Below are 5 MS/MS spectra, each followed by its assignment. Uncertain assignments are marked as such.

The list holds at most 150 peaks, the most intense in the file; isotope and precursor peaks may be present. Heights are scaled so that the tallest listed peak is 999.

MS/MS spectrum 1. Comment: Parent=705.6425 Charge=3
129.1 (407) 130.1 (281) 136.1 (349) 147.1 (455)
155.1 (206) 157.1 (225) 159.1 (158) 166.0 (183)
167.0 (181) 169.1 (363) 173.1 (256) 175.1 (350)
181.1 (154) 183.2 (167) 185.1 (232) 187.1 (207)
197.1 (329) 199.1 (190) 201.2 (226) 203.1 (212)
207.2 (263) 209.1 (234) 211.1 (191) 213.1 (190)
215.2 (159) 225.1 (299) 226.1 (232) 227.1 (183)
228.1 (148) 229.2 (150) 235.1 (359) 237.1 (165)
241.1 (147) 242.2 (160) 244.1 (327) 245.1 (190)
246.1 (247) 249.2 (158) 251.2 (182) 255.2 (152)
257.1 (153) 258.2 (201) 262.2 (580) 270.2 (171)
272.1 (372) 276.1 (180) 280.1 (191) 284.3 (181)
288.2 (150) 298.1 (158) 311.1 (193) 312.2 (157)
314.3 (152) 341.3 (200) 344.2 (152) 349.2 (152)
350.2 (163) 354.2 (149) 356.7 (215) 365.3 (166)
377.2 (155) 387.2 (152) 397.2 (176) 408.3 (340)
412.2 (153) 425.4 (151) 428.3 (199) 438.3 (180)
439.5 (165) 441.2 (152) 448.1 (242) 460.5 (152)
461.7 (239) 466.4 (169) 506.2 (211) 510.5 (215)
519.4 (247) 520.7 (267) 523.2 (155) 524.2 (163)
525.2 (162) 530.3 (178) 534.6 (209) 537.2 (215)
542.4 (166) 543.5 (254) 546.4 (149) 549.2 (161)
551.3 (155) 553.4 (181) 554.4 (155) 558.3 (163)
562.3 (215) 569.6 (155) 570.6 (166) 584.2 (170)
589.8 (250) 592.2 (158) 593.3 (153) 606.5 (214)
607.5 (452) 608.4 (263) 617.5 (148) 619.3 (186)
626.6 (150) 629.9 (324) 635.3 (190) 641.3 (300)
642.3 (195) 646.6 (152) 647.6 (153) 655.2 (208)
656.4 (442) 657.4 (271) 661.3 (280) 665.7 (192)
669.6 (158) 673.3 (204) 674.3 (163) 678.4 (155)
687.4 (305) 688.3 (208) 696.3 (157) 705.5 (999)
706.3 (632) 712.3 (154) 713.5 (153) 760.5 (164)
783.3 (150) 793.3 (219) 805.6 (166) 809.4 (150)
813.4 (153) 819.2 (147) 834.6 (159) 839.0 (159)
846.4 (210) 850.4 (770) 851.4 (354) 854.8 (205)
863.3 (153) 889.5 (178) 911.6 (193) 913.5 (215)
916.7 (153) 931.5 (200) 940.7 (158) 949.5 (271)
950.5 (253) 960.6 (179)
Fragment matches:
175.1	y1 +R
262.2	y2 +S
377.2	y3 +D
793.3	y6 +WVM
850.4	y7 +G
949.5	y8 +V
805.6	y14++
225.1	b2 +HS
813.4	b7
157.1	y1-H2O
197.1	a2
506.2	b4 or b9-H2O++
931.5	b9-H3PO4 or y8-H2O
159.1	W immonium
851.4	y7 M+1
Possible sequences:
1. HSS[Phospho]NPPLESHVGWVMDSR 80%
2. HS[Phospho]SNPPLESHVGWVMDSR 10%
3. HSSNPPLES[Phospho]HVGWVMDSR 5%
These differ only in where the modification sits.
Taxon: Mus musculus

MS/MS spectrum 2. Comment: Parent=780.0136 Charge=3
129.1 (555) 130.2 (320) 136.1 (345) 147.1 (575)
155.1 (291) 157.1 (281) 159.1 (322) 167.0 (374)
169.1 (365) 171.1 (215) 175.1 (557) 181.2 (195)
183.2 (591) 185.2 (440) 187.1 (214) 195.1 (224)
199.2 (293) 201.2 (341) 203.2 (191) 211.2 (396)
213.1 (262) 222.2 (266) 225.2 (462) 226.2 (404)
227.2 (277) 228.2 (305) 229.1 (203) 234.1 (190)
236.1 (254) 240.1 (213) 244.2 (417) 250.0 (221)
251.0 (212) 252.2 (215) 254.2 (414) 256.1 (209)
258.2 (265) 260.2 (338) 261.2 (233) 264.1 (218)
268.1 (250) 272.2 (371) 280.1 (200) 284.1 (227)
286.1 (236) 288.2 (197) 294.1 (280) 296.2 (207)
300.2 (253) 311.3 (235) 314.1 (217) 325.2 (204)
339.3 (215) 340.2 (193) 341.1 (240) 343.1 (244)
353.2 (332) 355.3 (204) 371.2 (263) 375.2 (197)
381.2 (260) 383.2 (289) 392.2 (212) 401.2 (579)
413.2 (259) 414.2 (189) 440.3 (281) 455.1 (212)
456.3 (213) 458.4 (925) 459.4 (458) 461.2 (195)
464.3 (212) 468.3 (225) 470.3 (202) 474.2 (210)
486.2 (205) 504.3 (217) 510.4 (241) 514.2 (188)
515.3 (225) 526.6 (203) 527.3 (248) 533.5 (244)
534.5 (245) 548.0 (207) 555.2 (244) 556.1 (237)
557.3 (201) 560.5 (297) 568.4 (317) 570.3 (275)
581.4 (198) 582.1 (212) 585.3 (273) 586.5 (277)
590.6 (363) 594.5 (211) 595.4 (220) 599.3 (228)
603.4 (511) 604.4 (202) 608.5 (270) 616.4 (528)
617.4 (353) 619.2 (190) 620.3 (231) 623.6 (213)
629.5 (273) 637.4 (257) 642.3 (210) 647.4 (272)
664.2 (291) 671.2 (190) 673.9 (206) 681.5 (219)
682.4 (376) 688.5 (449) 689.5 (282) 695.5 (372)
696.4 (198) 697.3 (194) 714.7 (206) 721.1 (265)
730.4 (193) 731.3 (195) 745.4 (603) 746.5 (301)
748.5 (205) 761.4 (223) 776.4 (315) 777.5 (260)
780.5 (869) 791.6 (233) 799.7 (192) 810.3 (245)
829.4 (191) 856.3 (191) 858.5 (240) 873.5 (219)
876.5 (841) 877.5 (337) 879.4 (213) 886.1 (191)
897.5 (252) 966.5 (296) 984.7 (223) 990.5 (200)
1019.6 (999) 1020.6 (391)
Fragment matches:
147.1	y1 +K
260.2	y2 +I
458.4	y4 +PT
616.4	y6 +GT
745.4	y7 +E
876.5	y8 +M
228.2	b2 +LN
343.1	b3 +D
682.4	b6 +SDH
810.3	b7 +Q
858.5	y8-H2O
325.2	b3-H2O
413.2	b4-NH3
879.4	b8-H2O
966.5	b9-H2O
897.5	b8 or y16++
746.5	y7 M+1
877.5	y8 M+1
Possible sequences:
1. LNDSDHQSSTS[Phospho]PLMEGTPTIK 70%
2. LNDSDHQSST[Phospho]SPLMEGTPTIK 15%
3. LNDSDHQSS[Phospho]TSPLMEGTPTIK 10%
These differ only in where the modification sits.
Taxon: Mus musculus

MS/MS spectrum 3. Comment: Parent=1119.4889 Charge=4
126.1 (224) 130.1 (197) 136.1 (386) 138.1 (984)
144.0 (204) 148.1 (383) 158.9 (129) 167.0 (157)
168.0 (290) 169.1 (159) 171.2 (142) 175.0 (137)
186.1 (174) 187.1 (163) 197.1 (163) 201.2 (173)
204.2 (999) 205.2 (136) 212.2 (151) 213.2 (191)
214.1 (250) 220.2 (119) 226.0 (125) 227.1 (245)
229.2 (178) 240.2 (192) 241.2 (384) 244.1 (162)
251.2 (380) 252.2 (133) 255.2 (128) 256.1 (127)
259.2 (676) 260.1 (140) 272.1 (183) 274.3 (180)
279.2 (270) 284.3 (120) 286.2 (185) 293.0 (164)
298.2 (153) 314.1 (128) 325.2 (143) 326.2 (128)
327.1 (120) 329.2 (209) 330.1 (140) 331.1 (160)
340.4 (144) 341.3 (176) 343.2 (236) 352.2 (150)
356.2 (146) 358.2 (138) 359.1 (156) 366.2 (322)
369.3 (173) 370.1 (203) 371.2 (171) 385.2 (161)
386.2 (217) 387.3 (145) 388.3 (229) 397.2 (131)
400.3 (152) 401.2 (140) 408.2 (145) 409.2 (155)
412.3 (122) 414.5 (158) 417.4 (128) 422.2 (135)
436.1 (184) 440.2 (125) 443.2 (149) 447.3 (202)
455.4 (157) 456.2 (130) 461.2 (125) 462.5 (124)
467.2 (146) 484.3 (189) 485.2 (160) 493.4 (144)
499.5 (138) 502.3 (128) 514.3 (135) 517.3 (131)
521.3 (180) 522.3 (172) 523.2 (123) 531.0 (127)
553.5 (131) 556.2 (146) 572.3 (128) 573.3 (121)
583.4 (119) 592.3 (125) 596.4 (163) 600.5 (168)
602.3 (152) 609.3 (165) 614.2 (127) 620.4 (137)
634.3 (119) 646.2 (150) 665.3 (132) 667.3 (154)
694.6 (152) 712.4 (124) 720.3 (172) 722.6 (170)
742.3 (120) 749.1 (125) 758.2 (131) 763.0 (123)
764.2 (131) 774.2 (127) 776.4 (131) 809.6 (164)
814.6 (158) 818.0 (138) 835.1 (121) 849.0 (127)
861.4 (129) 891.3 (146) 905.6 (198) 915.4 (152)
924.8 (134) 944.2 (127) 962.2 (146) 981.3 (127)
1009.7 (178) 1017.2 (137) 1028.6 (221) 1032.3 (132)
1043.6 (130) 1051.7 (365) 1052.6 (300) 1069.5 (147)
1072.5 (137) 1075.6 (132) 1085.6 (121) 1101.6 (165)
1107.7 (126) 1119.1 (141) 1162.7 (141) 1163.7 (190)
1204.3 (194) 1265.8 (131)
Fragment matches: none made
Possible sequences: no peptide assigned

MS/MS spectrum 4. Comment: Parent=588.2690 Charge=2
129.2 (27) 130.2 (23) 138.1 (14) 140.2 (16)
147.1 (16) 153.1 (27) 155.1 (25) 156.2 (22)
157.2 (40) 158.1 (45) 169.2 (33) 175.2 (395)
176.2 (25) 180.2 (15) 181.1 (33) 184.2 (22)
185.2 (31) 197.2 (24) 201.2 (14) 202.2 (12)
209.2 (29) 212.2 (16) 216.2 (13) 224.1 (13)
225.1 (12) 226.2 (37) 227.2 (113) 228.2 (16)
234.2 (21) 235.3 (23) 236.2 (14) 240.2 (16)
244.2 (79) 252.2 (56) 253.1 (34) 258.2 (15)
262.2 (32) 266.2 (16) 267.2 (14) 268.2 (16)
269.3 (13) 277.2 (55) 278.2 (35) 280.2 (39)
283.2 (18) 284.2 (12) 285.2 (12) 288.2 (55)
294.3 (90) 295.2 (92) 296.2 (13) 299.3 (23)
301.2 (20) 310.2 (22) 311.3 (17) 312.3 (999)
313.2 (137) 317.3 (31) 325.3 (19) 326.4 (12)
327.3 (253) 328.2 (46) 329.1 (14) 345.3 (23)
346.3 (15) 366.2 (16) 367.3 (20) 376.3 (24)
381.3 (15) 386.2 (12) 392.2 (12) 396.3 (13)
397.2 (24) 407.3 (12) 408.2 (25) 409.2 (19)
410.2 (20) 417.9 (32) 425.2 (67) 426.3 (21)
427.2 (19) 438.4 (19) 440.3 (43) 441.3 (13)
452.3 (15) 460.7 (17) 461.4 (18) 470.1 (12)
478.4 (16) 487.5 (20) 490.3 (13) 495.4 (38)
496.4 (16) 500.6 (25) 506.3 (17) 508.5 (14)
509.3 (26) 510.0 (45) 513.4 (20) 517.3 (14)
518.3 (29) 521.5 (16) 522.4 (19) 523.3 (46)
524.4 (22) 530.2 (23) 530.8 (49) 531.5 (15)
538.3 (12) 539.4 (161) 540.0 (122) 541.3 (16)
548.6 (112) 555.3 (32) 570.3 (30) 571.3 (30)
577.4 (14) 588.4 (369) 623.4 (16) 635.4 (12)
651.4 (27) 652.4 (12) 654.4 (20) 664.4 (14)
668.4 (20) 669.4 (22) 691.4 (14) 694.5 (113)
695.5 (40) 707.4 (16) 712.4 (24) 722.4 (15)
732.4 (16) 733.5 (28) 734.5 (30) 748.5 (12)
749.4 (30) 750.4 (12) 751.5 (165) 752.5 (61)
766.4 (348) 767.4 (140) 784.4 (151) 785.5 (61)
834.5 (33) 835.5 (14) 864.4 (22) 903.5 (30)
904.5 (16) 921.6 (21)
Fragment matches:
175.2	y1 +R
312.3	y2 +H
555.3	y4 +QD
654.4	y5 +V
751.5	y6 +P
244.2	b2 +SR
425.2	b3 +T[Phospho]
749.4	b6 +PVQ
864.4	b7 +D
157.2	y1-H2O
158.1	y1-NH3
294.3	y2-H2O
295.2	y2-NH3
733.5	y6-H2O
734.5	y6-NH3
834.5	y7-H3PO4
226.2	b2-H2O
227.2	b2-NH3
327.3	b3-H3PO4
408.2	b3-NH3
523.3	b5-H3PO4
651.4	b6-H3PO4
766.4	b7-H3PO4
903.5	b8-H3PO4
397.2	a3
539.4	p-H3PO4++
426.3	b3 M+1
524.4	b5-H3PO4 M+1
652.4	b6-H3PO4 M+1
750.4	b6 M+1
752.5	y6 M+1
767.4	b7-H3PO4 M+1
835.5	y7-H3PO4 M+1
904.5	b8-H3PO4 M+1
Possible sequences:
1. SRT[Phospho]PVQDHR 90%
Elemental formula: C44H75N18O18P

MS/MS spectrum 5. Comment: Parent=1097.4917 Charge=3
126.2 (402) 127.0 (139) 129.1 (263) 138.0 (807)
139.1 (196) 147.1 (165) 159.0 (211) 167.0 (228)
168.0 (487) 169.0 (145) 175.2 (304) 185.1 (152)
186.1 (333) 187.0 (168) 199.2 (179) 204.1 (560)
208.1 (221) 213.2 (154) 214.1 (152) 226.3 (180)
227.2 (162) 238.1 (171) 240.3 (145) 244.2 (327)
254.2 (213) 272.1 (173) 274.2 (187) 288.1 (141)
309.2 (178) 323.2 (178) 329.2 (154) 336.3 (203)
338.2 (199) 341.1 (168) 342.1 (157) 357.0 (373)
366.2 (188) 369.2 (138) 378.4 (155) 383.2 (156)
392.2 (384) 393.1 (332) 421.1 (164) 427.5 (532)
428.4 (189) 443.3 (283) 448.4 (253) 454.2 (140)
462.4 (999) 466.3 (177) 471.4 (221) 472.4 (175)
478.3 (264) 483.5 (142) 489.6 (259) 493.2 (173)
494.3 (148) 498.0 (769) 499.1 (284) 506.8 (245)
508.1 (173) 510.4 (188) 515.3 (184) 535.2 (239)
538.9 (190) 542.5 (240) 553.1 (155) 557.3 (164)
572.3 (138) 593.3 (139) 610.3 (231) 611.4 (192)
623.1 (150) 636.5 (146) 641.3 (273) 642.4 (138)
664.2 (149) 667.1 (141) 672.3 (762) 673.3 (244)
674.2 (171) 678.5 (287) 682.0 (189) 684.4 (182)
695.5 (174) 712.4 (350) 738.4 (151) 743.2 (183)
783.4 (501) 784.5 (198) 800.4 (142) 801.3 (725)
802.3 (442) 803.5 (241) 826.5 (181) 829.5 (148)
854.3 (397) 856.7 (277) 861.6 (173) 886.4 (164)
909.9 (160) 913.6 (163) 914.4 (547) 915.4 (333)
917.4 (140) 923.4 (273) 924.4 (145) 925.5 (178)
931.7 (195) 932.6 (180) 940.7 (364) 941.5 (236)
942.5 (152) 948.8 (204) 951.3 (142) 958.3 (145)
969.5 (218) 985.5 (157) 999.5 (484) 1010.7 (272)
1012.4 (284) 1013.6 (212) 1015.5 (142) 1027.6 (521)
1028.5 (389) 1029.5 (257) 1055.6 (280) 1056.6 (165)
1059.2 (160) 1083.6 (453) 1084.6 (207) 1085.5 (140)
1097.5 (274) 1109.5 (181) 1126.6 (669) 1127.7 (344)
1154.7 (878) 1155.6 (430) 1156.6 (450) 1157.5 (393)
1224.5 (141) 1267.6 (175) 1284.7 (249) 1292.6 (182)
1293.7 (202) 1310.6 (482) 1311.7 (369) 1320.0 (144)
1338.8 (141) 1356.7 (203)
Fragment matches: none made
Possible sequences: no confident match

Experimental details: Taxonomy: Mus musculus. The experiment used Orbitrap Fusion Lumos as its mass spectrometer. Low-resolution MS/MS; allow 0.5 m/z on fragment masses.